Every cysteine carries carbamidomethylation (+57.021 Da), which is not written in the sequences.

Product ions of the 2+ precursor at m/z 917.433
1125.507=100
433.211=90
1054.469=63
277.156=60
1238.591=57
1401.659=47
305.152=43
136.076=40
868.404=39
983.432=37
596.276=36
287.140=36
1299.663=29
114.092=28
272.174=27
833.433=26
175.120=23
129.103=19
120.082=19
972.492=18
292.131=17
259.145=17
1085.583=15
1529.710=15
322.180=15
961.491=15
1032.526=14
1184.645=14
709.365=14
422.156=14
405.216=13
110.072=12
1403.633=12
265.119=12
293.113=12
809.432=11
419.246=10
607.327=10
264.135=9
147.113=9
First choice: [Acetyl]-VYQYLAADCTSTFPR
Probability correct: 0.85
Competing matches: another sequence or form, 0.15
Molecular formula: C82H120N20O26S
Explained intensity: 78%
Backbone bonds with an ion: 11 of 14
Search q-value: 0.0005
From protein: Laminin subunit beta-3 (LAMB3, Q13751)
Precursor neutral mass: 1832.851 Da
Order taken from the database: V1-Y2, C9-T10, S11-T12
Peak annotations:
1125.51 y10
433.21 b3
1054.47 y9
277.16 a2
1238.59 y11
1401.66 y12
305.15 b2
136.08 Imm-Y
868.40 y7
983.43 y8
596.28 b4
287.14 b2-H2O
114.09 a1
272.17 y2
833.43 b7-H2O
175.12 y1
120.08 Imm-F
292.13 internal YQ
1529.71 y13
709.37 b5
405.22 a3
419.25 y3
607.33 y5
264.14 internal YQ-CO

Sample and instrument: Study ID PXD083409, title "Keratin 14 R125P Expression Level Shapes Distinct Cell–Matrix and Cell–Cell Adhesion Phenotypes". Biological source: Homo sapiens. Recorded for this sample: material: integrin adhesion complexes from keratinocytes; time: 72 h culture; extract: DTBP-crosslinked integrin adhesion complex isolation, in-gel trypsin digestion. Enzymatic digestion was performed using trypsin. Acquired on Q Exactive HF.